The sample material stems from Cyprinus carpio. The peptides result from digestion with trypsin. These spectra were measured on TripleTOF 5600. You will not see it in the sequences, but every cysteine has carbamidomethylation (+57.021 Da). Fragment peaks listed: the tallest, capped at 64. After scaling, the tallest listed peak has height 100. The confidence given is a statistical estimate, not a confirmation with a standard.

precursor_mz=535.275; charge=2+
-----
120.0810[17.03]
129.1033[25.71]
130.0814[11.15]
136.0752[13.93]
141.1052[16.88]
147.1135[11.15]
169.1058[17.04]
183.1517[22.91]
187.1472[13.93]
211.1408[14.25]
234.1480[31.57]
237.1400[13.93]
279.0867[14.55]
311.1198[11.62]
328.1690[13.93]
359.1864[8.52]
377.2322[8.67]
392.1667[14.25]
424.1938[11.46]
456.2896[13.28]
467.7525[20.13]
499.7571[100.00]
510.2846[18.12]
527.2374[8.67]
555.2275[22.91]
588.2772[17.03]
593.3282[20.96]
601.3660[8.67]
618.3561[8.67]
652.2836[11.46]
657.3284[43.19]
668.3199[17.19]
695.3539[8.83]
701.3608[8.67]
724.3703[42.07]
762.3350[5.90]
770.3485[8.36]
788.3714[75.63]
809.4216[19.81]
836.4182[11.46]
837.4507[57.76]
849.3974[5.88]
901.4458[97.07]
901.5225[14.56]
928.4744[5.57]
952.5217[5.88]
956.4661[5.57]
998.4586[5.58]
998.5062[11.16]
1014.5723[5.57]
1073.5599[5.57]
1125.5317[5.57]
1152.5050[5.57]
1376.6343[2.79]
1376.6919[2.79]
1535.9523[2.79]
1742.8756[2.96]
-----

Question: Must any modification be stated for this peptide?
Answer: Yes, it carries oxidation on M5.

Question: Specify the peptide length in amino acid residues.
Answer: Residues: 9.

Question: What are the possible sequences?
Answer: APLMM(ox)YISK (prob. 98%)

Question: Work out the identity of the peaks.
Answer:
| m/z | ion |
|---|---|
| 129.1033 | y1-H2O+ |
| 136.0752 | imm(Y) |
| 147.1135 | y1+ |
| 234.1480 | y2+ |
| 392.1667 | LMM(ox) internal |
| 424.1938 | M(ox)YI internal |
| 499.7571 | y8++ |
| 510.2846 | y4+ |
| 555.2275 | LMM(ox)Y internal |
| 593.3282 | y5-CH4SO+ |
| 652.2836 | PLMM(ox)Y internal |
| 657.3284 | y5+ |
| 724.3703 | y6-CH4SO+ |
| 770.3485 | y6-H2O+ |
| 788.3714 | y6+ |
| 836.4182 | b7+ |
| 837.4507 | y7-CH4SO+ |
| 901.4458 | y7+ |
| 998.5062 | y8+ |

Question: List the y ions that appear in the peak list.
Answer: y1, y2, y4, y5, y6, y7 and y8.

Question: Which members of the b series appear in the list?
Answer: b7.

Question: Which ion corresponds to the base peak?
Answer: m/z 499.7571 corresponds to y8++, i.e. the last 8 residues (PLMMYISK), charge 2+.